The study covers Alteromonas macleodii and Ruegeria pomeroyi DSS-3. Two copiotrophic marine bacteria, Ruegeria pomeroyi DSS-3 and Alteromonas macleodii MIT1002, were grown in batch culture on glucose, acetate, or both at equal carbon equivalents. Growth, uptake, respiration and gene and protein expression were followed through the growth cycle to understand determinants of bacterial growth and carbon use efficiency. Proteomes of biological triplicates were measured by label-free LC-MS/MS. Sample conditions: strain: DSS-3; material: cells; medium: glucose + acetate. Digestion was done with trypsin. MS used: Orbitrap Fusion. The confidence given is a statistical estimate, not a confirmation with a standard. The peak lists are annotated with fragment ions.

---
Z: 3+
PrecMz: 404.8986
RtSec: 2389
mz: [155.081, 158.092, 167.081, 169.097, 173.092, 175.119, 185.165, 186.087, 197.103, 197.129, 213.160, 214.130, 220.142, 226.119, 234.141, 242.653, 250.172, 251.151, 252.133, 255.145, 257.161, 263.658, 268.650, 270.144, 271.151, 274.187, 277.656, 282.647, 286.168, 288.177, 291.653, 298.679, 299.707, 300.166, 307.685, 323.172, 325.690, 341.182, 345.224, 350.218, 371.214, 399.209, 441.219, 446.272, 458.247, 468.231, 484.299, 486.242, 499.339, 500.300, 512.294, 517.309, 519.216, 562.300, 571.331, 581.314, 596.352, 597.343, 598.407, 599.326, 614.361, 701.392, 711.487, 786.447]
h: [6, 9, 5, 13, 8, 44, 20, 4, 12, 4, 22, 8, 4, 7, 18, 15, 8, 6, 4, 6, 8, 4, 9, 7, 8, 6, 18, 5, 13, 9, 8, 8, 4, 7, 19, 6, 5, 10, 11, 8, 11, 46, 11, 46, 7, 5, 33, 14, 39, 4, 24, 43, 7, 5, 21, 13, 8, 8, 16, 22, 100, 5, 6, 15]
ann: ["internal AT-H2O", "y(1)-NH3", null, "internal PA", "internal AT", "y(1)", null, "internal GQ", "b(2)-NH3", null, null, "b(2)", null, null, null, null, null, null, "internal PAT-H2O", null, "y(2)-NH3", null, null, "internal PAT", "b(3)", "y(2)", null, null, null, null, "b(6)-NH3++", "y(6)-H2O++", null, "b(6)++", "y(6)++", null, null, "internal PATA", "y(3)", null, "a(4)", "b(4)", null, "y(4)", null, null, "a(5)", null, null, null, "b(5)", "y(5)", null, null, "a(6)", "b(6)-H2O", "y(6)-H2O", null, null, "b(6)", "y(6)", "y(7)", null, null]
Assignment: GRGQLSPATAVR
How sure: 0.99
Explained intensity: 63%; Species: Ruegeria pomeroyi; Order taken from the database: G1-R2